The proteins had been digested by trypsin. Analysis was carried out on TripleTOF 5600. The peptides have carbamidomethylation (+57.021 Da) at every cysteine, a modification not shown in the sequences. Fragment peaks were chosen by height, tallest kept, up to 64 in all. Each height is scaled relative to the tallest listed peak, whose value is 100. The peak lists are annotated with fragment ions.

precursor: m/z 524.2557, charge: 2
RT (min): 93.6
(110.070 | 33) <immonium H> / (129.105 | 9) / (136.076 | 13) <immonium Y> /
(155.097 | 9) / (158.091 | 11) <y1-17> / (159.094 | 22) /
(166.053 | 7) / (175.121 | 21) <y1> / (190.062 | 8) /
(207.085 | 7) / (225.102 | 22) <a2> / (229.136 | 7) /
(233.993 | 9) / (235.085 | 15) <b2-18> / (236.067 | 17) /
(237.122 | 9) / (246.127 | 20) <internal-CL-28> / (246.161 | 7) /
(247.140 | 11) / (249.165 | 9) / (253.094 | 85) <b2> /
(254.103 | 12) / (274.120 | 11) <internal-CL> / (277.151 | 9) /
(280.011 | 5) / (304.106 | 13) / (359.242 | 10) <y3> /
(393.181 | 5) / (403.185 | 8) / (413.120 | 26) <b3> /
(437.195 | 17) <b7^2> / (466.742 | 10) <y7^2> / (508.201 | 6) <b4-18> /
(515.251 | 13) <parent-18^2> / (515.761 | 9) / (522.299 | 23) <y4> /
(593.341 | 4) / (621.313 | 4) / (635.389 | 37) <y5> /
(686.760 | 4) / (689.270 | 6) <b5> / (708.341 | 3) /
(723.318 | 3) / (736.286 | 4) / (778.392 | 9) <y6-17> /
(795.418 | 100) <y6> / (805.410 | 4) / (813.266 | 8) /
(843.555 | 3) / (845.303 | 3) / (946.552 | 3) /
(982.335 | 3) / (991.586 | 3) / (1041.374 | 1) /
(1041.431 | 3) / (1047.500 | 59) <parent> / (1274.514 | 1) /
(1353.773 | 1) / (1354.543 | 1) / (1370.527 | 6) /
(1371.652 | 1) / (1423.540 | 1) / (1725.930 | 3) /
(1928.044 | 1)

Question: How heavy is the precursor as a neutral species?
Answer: 1046.497 Da, where the mass equals 2 times (m/z − 1.00728).

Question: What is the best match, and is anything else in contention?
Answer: DHCLYLAR
Estimated confidence: 0.99
Close rivals: none